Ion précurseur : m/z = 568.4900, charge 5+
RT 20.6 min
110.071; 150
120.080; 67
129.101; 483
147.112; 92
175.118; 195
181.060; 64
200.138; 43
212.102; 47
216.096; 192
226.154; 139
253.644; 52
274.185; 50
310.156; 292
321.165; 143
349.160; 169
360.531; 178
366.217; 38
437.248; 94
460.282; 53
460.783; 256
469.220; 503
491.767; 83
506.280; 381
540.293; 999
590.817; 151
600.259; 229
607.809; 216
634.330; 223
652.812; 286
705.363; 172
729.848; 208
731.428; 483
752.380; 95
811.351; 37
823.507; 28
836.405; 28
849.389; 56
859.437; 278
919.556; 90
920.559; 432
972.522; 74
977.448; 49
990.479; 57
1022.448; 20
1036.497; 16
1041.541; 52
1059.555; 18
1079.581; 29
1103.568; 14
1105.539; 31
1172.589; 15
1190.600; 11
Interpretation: GGK[+226.0776]MPGGPKPGGGPGLSTPGGHPKPPHR (80%)
Precursor neutral mass: 2837.414 Da
Explained peaks: y1 175.12; y4 506.28; y4++ 253.64; y6 731.43; y6++ 366.22; y9++ 491.77; y10 1079.58; y10++ 540.29; y10+++ 360.53; y11++ 590.82; y12++ 634.33; b3 469.22; b4 600.26; b5++ 349.16; b7 811.35; b9 1036.50; b13++ 652.81; b15++ 729.85; PGG internal 212.10; PK internal 226.15; PGGPK internal 437.25; immonium H 110.07

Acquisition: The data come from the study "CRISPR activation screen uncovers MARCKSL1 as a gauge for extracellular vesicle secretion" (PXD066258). Biological source: Homo sapiens. The study asks how cells balance plasma membrane budding and late endosome fusion in extracellular vesicle release, following up a CRISPRa screen that identified MARCKSL1 as a regulator of CD63 surface display. These runs are gel bands from TurboID proximity biotinylation pull-downs used to find MARCKSL1 interaction partners in human cells. Proteins were subjected to digestion with trypsin. Fragmentation type: HCD.